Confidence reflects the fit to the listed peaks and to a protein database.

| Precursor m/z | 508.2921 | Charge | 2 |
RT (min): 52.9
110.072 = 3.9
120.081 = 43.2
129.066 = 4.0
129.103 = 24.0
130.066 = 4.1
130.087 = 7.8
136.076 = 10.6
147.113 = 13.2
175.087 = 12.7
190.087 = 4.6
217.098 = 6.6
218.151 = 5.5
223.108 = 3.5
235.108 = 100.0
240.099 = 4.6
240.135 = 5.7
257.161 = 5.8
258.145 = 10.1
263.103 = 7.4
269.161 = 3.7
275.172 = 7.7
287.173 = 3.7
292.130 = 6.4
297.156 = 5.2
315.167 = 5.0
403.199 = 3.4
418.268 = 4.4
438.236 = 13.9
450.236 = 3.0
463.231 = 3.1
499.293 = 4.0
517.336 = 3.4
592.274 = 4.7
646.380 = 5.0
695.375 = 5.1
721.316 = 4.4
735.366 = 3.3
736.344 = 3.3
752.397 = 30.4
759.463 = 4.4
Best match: QQIEVSIAK [0.90]
Modified residues: none
Bonds covered: 6 of 8
Precursor neutral mass: 1014.570 Da
Assignments: 129.10 [y_1-H2O] | 130.09 [y_1-NH3] | 147.11 [y_1] | 218.15 [y_2] | 240.10 [b_2-NH3] | 418.27 [y_4] | 499.29 [parent-H2O++] | 517.34 [y_5] | 646.38 [y_6] | 759.46 [y_7]

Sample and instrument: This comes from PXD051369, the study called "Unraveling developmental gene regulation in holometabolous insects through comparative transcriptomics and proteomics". Sample source (organism): Bombyx mori. Conditions of this sample: material: whole animal; time: pupa, day 3 post-pupation; stage: pupa. Digest: trypsin. MS/MS on Orbitrap Exploris 480, fragmentation by HCD.